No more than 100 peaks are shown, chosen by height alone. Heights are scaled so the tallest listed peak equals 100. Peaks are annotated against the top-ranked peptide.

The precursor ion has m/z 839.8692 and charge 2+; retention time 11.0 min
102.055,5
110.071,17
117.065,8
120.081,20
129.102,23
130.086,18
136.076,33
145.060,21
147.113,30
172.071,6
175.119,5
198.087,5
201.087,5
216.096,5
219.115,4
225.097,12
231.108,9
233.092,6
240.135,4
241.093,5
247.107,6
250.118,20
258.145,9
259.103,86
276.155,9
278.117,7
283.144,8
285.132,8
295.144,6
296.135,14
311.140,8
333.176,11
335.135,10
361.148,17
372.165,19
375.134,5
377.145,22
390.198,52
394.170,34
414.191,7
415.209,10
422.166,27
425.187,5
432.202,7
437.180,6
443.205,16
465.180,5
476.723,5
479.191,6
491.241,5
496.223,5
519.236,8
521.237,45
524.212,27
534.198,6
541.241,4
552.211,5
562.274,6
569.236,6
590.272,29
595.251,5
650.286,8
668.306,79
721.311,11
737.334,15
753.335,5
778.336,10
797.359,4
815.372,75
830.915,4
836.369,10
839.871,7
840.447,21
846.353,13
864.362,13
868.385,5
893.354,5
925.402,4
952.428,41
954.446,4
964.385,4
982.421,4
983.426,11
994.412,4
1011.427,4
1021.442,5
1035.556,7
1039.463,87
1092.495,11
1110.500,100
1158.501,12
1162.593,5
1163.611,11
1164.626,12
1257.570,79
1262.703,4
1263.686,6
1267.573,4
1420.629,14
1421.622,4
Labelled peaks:
y1: 147.113
y2: 276.155
y3: 333.176
y4: 390.198
y5: 521.237
y6: 668.306
y7: 815.372
y8: 952.428
y8^2: 476.723
y9: 1039.463
y10: 1110.500
y11: 1257.570
y12: 1420.629
b2: 145.060
b3: 259.103
b4: 422.166
b5: 569.236
b8: 864.362
b9: 1011.427
b10: 1158.501
y1-18: 129.102
y1-17: 130.086
y2-18: 258.145
y7-18: 797.359
y10-18: 1092.495
b3-18: 241.093
b5-17: 552.211
b8-18: 846.353
b9-17: 994.412
a2: 117.065
a3: 231.108
a4: 394.170
a5: 541.241
a8: 836.369
p^2: 839.871
int GN: 172.071
int SH: 225.097
int YF-28: 283.144
int HF: 285.132
int FF: 295.144
int ASH: 296.135
int YF: 311.140
int GNY: 335.135
int SHF: 372.165
int MGGE: 375.134
int HFF: 432.202
int FASH: 443.205
int SHFF: 519.236
immonium E: 102.055
immonium H: 110.071
immonium F: 120.081
immonium Y: 136.076
y12 13C: 1421.622
Proposed peptides:
1. SGNYFASHFFMGGEK (very high)
Modifications: none | Elemental formula: C77H103N19O22S | Calculated monoisotopic mass: 1677.7246 Da | Backbone bonds with an ion: 13 of 14 | Order taken from the database: S1-G2

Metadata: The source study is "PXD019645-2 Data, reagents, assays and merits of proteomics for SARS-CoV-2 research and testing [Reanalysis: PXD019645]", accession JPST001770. The digest was prepared with trypsin. Acquisition was done on Orbitrap Fusion Lumos.